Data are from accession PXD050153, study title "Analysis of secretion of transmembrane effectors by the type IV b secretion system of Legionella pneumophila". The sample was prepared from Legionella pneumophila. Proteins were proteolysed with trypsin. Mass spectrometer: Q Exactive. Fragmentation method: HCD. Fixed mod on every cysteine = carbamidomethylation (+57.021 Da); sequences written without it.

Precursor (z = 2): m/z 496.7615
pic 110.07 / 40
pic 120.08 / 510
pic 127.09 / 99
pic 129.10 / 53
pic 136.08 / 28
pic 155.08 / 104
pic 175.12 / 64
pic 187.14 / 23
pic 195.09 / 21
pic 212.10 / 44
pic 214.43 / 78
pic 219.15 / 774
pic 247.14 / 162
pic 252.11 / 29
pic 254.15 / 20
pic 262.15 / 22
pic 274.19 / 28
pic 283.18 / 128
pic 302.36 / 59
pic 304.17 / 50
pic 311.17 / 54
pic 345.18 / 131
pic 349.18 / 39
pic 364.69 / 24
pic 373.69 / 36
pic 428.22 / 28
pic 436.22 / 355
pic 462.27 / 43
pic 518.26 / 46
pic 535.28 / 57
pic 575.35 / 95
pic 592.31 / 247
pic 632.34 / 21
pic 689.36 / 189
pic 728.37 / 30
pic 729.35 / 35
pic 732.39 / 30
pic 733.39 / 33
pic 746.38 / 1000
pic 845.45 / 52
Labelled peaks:
ion	m/z
y8	746.38
a2	219.15
imm F	120.08
y4	436.22
y6	592.31
y7	689.36
b2	247.14
y7^2+	345.18
int GP	155.08
int GP-CO	127.09
y1	175.12
y5	535.28
int VGPG	311.17
y9	845.45
b3	304.17
y5-NH3	518.26
int GPG	212.10
y3	349.18
y8^2+	373.69
y8-NH3	729.35
y8-H2O	728.37
y8-H2O^2+	364.69
y2	262.15
int VGP	254.15
Plausible peptides:
- FVGPGVSSSR: 0.99
PTMs: none; Elemental formula: C43H69N13O14; Error: -0.2 ppm; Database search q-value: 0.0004; Neutral mass: 991.508 Da; Order not fixed by the main ion series: none